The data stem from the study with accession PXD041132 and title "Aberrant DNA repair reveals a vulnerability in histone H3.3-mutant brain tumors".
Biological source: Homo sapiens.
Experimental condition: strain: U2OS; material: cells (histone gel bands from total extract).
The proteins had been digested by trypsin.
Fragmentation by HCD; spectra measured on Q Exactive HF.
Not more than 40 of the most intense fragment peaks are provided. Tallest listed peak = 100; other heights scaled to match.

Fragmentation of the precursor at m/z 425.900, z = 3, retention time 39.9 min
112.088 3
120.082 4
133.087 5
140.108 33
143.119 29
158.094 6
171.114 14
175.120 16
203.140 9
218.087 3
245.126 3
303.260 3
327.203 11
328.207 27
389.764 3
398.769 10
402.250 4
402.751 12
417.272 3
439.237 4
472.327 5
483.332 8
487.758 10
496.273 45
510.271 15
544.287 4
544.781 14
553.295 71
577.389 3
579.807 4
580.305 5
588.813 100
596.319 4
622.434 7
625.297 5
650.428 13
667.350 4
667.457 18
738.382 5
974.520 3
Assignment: VANPRLDTFSR
P(correct): 99%
Runners-up: none
Mods: none | Chemical formula: C55H90N18O17 | Monoisotopic mass: 1274.6731 Da | Cleavages seen: 7 of 10 | Protein match: DNA-directed RNA polymerases I and III subunit RPAC1 (POLR1C, O15160) | Protein positions: 275-285 | Species: Homo sapiens | Order not fixed by the main ion series: P4-R5, T8-S10
Fragment ions: Imm-R-NH3 = 112.088, Imm-F = 120.082, a2 = 143.119, y1-NH3 = 158.094, b2 = 171.114, y1 = 175.120, y2-NH3 = 245.126, y7-NH3++ = 439.237, y8-NH3++ = 487.758, y8++ = 496.273, y4 = 510.271, y9-H2O++ = 544.287, y9-NH3++ = 544.781, y9++ = 553.295, y10-H2O++ = 579.807, y10-NH3++ = 580.305, y10++ = 588.813, y5 = 625.297, y6 = 738.382, y8-NH3 = 974.520